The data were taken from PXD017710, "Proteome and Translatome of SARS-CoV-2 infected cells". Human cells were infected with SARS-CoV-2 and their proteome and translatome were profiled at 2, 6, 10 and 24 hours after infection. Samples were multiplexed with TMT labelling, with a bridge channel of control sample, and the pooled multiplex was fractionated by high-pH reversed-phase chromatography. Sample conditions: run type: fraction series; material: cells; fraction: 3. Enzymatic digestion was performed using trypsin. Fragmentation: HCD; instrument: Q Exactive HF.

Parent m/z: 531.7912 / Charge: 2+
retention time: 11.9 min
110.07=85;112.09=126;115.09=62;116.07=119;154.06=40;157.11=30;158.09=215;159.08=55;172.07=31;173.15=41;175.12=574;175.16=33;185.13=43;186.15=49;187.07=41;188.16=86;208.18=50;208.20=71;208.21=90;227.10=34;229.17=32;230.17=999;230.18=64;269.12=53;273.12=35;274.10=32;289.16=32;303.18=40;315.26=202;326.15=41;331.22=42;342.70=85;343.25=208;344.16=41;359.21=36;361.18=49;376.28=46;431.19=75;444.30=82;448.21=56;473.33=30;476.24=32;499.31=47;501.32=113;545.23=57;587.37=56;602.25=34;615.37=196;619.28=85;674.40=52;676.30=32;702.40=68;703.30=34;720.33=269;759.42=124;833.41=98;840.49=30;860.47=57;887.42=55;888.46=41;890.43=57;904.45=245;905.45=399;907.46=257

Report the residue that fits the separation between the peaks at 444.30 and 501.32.
A gap of 57.02 fits glycine (G), residue mass 57.02.

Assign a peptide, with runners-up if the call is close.
(+229.16)-ITGNSGER (prob. 99%)

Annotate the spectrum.
230.17 = tag ion | 175.12 = y1 | 720.33 = y7 | 158.09 = y1-17 | 343.25 = b1 | 315.26 = a1 | 615.37 = b4 | 112.09 = imm R-17 | 759.42 = b6 | 501.32 = b3 | 619.28 = y6 | 444.30 = b2 | 431.19 = y4-17 | 702.40 = b5 | 545.23 = y5-17 | 860.47 = a7 | 448.21 = y4 | 587.37 = a4 | 674.40 = a5 | 361.18 = y3 | 344.16 = y3-17 | 888.46 = b7 | 273.12 = y5-17^2 | 602.25 = y6-17 | 703.30 = y7-17 | 274.10 = int. SGE | 473.33 = a3 | 157.11 = y1-18